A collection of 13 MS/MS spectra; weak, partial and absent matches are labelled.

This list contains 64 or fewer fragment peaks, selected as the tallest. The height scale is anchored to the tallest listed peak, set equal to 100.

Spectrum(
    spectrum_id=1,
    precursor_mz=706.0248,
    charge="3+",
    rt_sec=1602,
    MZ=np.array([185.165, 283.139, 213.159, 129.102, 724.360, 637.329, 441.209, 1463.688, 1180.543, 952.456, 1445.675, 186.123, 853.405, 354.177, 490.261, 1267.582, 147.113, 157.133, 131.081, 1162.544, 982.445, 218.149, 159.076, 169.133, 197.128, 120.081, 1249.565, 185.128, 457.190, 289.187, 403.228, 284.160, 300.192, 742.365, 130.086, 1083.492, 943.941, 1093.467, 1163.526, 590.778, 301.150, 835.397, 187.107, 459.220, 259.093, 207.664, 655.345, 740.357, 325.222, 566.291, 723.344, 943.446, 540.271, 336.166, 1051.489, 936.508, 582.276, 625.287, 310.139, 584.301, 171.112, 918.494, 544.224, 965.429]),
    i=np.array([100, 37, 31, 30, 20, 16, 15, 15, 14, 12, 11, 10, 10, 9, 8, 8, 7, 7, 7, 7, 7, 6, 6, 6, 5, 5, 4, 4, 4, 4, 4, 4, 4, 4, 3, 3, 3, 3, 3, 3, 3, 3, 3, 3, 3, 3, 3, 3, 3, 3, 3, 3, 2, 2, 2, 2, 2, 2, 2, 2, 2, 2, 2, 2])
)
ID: unidentified
Precursor neutral mass: 2115.053 Da

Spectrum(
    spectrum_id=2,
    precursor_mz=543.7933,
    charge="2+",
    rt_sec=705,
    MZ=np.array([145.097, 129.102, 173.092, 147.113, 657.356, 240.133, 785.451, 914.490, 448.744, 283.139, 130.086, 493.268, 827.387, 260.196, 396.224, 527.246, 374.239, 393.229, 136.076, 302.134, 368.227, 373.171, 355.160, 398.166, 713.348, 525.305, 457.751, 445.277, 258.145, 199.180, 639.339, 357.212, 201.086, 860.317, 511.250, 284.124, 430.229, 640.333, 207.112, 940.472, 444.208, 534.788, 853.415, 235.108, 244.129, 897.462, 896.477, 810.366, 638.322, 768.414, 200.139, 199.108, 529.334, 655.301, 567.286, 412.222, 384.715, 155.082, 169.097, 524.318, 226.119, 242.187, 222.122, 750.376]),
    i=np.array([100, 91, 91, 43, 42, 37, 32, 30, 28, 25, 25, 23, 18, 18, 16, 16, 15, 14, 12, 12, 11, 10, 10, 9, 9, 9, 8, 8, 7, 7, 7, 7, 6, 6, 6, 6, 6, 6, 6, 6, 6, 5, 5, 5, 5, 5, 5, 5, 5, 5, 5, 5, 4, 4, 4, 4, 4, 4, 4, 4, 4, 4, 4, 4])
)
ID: TAEKDPANLK, 0.99
Modified residues: none; Error: +0.3 ppm; Intensity explained: 89%; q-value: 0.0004; Precursor neutral mass: 1085.572 Da; Specificity: one end was not made by the enzyme
Peaks accounted for:
147.113	y1
260.196	y2
374.239	y3
445.277	y4
657.356	y6
785.451	y7
393.229	y7^2+
914.490	y8
457.751	y8^2+
493.268	y9^2+
173.092	b2
302.134	b3
430.229	b4
713.348	b7
827.387	b8
940.472	b9
129.102	y1-18
130.086	y1-17
242.187	y2-18
357.212	y3-17
525.305	y5-17
639.339	y6-18
640.333	y6-17
384.715	y7-17^2+
896.477	y8-18
897.462	y8-17
448.744	y8-18^2+
155.082	b2-18
284.124	b3-18
412.222	b4-18
527.246	b5-18
810.366	b8-17
145.097	a2
534.788	precursor-18^2+
169.097	int PA
201.086	int AE
240.133	int EK-18
244.129	int KD
258.145	int EK
283.139	int PAN
355.160	int EKD-18
373.171	int EKD
396.224	int PANL
398.166	int DPAN
444.208	int AEKD

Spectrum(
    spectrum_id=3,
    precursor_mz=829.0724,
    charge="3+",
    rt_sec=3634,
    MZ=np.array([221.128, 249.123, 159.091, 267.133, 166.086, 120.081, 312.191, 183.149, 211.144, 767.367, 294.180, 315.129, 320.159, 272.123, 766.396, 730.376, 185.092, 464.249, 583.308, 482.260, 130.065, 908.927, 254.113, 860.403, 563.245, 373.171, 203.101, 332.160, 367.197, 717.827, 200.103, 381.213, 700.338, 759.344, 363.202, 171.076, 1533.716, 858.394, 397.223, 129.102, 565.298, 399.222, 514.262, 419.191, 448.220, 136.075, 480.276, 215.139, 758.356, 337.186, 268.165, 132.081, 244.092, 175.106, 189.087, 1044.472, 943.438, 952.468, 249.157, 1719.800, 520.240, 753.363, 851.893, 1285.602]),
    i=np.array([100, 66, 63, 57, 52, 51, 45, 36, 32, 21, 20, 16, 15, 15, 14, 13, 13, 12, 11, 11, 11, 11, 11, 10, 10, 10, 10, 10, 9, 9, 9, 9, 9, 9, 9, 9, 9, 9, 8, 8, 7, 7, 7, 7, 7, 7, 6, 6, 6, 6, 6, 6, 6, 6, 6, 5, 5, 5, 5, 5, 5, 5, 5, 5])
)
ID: TFAQDLTDQKGDNVWPITSTTF, 0.90
Modified residues: none; Error: +5.8 ppm; Intensity explained: 75%; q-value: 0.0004; Precursor neutral mass: 2484.195 Da; Specificity: one end was not made by the enzyme
Peaks accounted for:
166.086	y1
267.133	y2
766.396	y7
952.468	y8
249.123	b2
320.159	b3
448.220	b4
563.245	b5
717.827	b13^2+
1533.716	b14
767.367	b14^2+
1719.800	b15
860.403	b15^2+
908.927	b16^2+
758.356	b14-18^2+
851.893	b15-17^2+
221.128	a2
171.076	int TS-18
175.106	int TT-28
183.149	int PI-28
185.092	int TT-18
189.087	int TS
200.103	int AQ
203.101	int TT
211.144	int PI
215.139	int LT
244.092	int QD
294.180	int PIT-18
312.191	int PIT
315.129	int AQD
397.223	int WPI
399.222	int PITS
120.081	imm(F)
159.091	imm(W)

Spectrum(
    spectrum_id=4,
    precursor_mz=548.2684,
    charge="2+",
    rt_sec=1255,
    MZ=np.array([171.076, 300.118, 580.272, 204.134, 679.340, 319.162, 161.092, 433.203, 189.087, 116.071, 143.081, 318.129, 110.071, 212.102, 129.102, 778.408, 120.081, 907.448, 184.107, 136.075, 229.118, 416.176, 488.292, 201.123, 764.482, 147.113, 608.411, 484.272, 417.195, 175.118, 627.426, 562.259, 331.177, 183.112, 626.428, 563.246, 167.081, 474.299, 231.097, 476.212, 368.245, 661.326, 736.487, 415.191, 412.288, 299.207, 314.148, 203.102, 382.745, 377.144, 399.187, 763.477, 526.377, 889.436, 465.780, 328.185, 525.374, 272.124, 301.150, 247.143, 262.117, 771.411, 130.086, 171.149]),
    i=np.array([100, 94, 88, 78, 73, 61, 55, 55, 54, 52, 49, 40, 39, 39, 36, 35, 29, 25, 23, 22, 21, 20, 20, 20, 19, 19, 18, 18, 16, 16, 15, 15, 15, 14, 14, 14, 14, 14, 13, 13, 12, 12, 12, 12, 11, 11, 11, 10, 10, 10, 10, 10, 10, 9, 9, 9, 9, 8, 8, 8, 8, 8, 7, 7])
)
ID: STEVVFNN(+0.98)GK, 0.99
Modified residues: deamidation on N8; Error: -2.0 ppm; Intensity explained: 65%; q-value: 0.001; Precursor neutral mass: 1094.522 Da
Peaks accounted for:
147.113	y1
204.134	y2
319.162	y3
433.203	y4
580.272	y5
679.340	y6
778.408	y7
907.448	y8
189.087	b2
318.129	b3
417.195	b4
129.102	y1-18
130.086	y1-17
301.150	y3-18
415.191	y4-18
416.176	y4-17
563.246	y5-17
889.436	y8-18
171.076	b2-18
300.118	b3-18
399.187	b4-18
161.092	a2
201.123	int EV-28
203.102	int TE-28
229.118	int EV
231.097	int TE
247.143	int VF
262.117	int FN
328.185	int EVV
377.144	int FNN(+0.98)
476.212	int VFNN(+0.98)
120.081	imm(F)

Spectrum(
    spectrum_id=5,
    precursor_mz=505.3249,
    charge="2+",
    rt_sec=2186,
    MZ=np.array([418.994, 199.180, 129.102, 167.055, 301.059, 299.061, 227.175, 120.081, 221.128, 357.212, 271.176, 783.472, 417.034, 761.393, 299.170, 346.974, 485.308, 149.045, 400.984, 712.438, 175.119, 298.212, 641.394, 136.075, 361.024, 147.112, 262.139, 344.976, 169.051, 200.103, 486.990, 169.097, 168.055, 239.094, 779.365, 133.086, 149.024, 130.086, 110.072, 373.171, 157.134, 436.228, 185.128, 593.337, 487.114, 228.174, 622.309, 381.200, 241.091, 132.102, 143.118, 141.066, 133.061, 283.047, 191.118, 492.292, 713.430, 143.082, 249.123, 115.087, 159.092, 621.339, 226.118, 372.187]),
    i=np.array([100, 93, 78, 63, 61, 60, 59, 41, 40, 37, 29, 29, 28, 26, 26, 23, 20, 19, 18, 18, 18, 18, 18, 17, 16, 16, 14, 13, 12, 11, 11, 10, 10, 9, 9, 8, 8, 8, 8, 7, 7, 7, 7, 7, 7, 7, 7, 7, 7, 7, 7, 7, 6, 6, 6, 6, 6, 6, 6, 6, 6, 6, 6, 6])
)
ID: LLAAGVKPAGL, 0.98
Modified residues: none; Error: +2.1 ppm; Intensity explained: 27%; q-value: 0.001; Precursor neutral mass: 1008.635 Da; Specificity: one end was not made by the enzyme
Peaks accounted for:
132.102	y1
357.212	y4
485.308	y5
641.394	y7
712.438	y8
783.472	y9
227.175	b2
298.212	b3
199.180	a2
200.103	int AAG
226.118	int PAG
299.170	int AAGV

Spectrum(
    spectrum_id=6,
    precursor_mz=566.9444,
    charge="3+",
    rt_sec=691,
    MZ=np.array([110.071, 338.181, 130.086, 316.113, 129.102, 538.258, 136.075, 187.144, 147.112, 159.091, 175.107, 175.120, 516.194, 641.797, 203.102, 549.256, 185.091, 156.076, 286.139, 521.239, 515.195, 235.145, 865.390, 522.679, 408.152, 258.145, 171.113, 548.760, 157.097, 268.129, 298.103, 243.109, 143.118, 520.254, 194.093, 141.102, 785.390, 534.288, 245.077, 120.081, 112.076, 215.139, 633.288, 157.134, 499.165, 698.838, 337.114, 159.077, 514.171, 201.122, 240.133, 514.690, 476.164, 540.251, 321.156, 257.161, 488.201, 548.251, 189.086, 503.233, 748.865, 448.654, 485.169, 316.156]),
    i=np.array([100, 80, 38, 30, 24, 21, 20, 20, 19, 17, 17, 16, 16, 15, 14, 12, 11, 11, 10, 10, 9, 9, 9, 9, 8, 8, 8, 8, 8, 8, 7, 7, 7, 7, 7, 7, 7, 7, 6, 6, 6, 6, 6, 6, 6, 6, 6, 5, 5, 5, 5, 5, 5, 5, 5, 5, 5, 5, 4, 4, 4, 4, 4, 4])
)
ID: TTTLWSSHNHSTAQK, 0.90
Modified residues: none; Error: -0.5 ppm; Intensity explained: 41%; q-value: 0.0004; Precursor neutral mass: 1697.811 Da; Specificity: one end was not made by the enzyme
Peaks accounted for:
147.112	y1
534.288	y5
785.390	y7
548.760	y10^2+
641.797	y11^2+
748.865	y13^2+
203.102	b2
129.102	y1-18
130.086	y1-17
257.161	y2-18
258.145	y2-17
540.251	y10-17^2+
633.288	y11-17^2+
185.091	b2-18
286.139	b3-18
175.107	a2
110.071	imm(H)
159.091	imm(W)

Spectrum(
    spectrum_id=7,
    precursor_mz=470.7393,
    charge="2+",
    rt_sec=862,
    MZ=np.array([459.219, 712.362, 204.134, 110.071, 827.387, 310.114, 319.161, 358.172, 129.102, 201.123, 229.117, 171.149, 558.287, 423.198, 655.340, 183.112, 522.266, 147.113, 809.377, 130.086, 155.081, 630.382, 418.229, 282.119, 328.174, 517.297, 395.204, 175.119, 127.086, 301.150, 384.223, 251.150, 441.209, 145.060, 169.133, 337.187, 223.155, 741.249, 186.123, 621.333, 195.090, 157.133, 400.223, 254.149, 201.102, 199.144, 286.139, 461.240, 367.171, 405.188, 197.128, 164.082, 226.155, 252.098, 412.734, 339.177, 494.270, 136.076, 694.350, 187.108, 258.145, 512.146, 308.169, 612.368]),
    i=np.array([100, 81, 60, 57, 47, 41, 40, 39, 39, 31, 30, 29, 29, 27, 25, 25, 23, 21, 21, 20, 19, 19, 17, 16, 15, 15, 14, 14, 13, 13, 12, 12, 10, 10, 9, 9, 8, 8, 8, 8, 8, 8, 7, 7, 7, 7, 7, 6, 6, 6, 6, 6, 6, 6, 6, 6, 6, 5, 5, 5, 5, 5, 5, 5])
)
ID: LDGPVTGN(-17.03)GK, 0.75
Precursor neutral mass: 939.464 Da
Peaks accounted for:
147.113	y1
204.134	y2
301.150	y3
358.172	y4
459.219	y5
558.287	y6
655.340	y7
328.174	y7^2+
712.362	y8
827.387	y9
229.117	b2
286.139	b3
129.102	y1-18
130.086	y1-17
186.123	y2-18
187.108	y2-17
441.209	y5-18
694.350	y8-18
809.377	y9-18
201.123	a2
258.145	a3
127.086	int GP-28
155.081	int GP
169.133	int PV-28
197.128	int PV
254.149	int GPV

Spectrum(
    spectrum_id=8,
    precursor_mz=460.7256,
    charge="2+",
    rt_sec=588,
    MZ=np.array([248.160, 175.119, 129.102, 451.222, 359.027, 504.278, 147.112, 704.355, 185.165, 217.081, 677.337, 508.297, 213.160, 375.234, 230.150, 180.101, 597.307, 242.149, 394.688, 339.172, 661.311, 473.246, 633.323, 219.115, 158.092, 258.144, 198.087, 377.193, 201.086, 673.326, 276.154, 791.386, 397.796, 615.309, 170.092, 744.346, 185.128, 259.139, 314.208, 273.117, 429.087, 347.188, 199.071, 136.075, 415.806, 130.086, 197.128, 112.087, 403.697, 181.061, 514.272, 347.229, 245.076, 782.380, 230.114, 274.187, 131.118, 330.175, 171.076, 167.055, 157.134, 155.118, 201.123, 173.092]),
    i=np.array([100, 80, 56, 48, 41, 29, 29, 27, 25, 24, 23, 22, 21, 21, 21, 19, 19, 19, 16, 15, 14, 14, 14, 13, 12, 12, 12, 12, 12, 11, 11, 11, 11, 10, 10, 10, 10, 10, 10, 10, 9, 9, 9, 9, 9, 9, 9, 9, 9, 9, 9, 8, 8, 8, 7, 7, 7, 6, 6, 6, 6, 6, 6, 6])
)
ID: QSAEETVR isolated at M+1, 0.75 / Q(+0.98)SAEETVR, 0.10
Either deamidation, or the instrument picked a heavier isotope.
Precursor neutral mass: 919.437 Da (M+1 peak)
Peaks accounted for, taking the likeliest candidate:
175.119	y1
274.187	y2
375.234	y3
504.278	y4
633.323	y5
704.355	y6
791.386	y7
158.092	y1-17
615.309	y5-18
198.087	b2-18
199.071	b2-17
259.139	a3
451.222	precursor-18^2+
112.087	imm(R-17)

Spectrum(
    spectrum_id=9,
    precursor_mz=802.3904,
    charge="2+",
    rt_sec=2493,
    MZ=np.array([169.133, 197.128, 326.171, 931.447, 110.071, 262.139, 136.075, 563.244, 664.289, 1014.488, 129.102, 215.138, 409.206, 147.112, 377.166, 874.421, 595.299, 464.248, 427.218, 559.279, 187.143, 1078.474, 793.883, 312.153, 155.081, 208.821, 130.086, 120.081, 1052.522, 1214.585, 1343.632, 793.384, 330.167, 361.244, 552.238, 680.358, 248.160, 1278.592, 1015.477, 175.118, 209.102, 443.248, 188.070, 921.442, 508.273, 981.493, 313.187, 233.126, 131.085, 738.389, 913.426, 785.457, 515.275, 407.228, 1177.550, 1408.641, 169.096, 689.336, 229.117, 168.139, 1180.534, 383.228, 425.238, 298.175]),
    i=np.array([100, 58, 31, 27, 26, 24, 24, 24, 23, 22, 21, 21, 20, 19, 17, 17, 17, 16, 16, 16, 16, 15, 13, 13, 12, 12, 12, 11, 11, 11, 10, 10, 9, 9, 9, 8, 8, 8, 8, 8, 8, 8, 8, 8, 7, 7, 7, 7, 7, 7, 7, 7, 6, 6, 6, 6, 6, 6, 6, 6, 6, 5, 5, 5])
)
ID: PVETVM(+15.99)GPLTWDDK, 0.99
Modified residues: oxidation on M6; Error: +3.9 ppm; Intensity explained: 63%; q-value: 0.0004; Precursor neutral mass: 1602.766 Da
Peaks accounted for:
147.112	y1
262.139	y2
377.166	y3
563.244	y4
664.289	y5
874.421	y7
931.447	y8
1078.474	y9
1177.550	y10
1278.592	y11
197.128	b2
326.171	b3
427.218	b4
129.102	y1-18
130.086	y1-17
1014.488	y9-64
409.206	b4-18
508.273	b5-18
169.133	a2
298.175	a3
793.384	precursor-18^2+
155.081	int GP
187.143	int LT-28
215.138	int LT
229.117	int VE
312.153	int VET-18
330.167	int VET
793.883	precursor-18^2+ isotope

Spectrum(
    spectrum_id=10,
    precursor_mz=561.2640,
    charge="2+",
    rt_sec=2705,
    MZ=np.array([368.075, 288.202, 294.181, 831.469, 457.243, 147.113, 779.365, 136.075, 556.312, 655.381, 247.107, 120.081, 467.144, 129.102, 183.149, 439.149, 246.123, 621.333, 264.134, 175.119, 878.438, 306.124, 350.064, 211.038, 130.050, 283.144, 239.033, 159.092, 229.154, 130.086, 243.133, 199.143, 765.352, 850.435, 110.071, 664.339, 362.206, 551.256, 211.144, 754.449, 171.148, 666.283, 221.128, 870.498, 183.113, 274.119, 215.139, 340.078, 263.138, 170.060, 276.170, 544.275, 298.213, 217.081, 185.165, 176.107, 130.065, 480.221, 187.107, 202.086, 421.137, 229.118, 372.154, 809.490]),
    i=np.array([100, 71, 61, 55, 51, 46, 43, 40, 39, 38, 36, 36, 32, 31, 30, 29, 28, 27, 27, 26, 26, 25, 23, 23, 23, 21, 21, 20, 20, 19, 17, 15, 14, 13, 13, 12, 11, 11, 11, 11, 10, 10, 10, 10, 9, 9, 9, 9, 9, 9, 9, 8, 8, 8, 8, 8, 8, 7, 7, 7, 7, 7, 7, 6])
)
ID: C(+47.98)SEVVVYFK, 0.85
Modified residues: trioxidation on C1; Error: +2.1 ppm; Intensity explained: 46%; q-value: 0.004; Precursor neutral mass: 1120.513 Da
Peaks accounted for:
147.113	y1
294.181	y2
457.243	y3
556.312	y4
655.381	y5
754.449	y6
239.033	b2
368.075	b3
467.144	b4
129.102	y1-18
130.086	y1-17
276.170	y2-18
350.064	b3-18
211.038	a2
340.078	a3
439.149	a4
298.213	int VVV
362.206	int VVY
120.081	imm(F)
136.075	imm(Y)

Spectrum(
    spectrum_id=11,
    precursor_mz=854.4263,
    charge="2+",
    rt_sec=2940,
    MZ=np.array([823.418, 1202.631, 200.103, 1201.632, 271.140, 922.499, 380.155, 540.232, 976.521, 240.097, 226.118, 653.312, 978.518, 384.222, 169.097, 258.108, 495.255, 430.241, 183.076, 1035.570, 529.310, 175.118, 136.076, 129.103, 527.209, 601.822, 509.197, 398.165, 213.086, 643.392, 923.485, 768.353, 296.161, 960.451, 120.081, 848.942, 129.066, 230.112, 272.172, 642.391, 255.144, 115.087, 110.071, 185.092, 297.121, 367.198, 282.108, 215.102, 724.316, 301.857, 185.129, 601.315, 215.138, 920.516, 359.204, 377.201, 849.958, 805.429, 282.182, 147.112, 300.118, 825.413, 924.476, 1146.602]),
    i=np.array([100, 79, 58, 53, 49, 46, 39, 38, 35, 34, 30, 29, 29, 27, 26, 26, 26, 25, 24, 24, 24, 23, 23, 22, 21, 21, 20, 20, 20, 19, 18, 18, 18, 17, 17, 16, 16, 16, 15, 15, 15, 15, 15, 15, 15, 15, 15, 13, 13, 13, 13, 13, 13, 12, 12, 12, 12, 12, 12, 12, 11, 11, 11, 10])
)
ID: EQGTEQLVGLIM(+31.99)TEK, 0.90
Modified residues: dioxidation on M12; Error: -0.9 ppm; Intensity explained: 30%; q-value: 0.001; Precursor neutral mass: 1706.838 Da
Peaks accounted for:
147.112	y1
377.201	y3
540.232	y4
653.312	y5
823.418	y7
922.499	y8
1035.570	y9
258.108	b2
129.103	y1-18
1146.602	y10-17
240.097	b2-18
297.121	b3-18
398.165	b4-18
527.209	b5-18
768.353	b7-18
230.112	a2

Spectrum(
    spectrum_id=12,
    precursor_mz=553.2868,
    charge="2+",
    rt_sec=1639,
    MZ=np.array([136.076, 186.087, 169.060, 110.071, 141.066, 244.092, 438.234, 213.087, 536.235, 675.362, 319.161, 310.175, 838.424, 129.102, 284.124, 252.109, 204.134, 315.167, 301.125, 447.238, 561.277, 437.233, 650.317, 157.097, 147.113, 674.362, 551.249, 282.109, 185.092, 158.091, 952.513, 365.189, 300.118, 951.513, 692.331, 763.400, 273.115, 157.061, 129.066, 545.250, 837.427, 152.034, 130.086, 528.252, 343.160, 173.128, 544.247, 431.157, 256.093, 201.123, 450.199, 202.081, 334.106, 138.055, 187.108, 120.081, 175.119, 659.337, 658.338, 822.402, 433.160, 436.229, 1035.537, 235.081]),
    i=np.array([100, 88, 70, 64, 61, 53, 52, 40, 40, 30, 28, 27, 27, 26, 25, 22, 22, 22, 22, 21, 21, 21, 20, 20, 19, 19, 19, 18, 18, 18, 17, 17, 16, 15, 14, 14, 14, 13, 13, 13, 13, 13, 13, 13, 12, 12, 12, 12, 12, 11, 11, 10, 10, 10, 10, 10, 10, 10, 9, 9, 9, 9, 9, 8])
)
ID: AGDVIVTMN(+0.98)GK, 0.90
Modified residues: deamidation on N9; Error: +9.5 ppm; Intensity explained: 23%; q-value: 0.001; Precursor neutral mass: 1104.559 Da
Peaks accounted for:
147.113	y1
204.134	y2
319.161	y3
450.199	y4
551.249	y5
650.317	y6
763.400	y7
129.066	b2
244.092	b3
343.160	b4
129.102	y1-18
130.086	y1-17
187.108	y2-17
438.234	b5-18
315.167	a4

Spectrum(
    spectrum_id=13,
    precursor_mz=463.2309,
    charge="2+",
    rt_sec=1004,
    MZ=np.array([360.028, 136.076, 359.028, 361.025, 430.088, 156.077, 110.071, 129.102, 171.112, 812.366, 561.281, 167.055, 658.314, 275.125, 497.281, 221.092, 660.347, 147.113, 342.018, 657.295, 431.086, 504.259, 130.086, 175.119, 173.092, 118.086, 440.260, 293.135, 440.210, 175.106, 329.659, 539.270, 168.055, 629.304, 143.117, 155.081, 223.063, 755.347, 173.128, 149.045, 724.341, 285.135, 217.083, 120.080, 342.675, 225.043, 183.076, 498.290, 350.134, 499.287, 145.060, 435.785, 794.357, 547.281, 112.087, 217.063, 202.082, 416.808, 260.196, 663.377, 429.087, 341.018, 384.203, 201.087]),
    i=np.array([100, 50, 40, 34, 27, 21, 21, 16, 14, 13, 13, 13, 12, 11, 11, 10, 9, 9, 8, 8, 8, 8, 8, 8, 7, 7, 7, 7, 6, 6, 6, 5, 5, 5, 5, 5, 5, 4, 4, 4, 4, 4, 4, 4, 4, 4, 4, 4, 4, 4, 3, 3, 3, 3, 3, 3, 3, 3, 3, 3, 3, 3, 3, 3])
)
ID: IGSEVFHH, 0.90
Modified residues: none; Error: +2.0 ppm; Intensity explained: 17%; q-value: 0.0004; Precursor neutral mass: 924.447 Da; Specificity: one end was not made by the enzyme
Peaks accounted for:
156.077	y1
293.135	y2
539.270	y4
755.347	y6
812.366	y7
171.112	b2
275.125	y2-18
794.357	y7-18
143.117	a2
110.071	imm(H)
120.080	imm(F)

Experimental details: The digestion used trypsin. Setup: Q Exactive, HCD.